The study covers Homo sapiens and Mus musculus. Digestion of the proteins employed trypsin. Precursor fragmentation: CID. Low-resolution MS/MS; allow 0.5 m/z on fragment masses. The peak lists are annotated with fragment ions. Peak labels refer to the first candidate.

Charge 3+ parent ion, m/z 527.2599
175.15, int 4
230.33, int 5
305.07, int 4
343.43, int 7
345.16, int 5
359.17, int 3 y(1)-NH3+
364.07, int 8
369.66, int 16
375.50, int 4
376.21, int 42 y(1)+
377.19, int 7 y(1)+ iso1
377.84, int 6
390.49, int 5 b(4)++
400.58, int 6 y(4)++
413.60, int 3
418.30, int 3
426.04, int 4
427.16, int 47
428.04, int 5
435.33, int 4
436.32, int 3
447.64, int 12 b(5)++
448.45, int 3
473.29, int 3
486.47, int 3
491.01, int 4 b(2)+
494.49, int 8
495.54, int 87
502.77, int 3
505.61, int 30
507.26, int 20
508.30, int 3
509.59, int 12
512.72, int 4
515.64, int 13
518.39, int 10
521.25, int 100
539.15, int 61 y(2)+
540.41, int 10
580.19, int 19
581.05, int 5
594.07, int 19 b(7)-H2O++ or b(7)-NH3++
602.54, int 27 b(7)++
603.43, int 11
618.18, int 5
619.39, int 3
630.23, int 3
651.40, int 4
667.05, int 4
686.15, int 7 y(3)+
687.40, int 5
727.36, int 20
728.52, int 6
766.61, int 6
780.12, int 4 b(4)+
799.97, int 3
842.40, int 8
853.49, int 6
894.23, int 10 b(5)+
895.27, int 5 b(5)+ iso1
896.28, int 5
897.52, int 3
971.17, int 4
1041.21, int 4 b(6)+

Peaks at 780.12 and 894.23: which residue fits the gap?
Gap of 114.11 observed, consistent with residue mass 114.04 for asparagine (N).

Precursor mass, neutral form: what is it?
Subtract 1.00728 from the m/z and multiply the result by 3: 1578.758 Da.

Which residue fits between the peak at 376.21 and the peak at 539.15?
Gap of 162.94 observed, consistent with residue mass 163.06 for tyrosine (Y).

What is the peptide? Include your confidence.
[+229.1629]-NM[+15.9949]C[+57.0215]ENFYK[+229.1629], probability 0.99

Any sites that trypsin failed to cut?
Missed sites: 0.

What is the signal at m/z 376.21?
m/z 376.21, ion y(1)+, the last residue (K), charge 1+.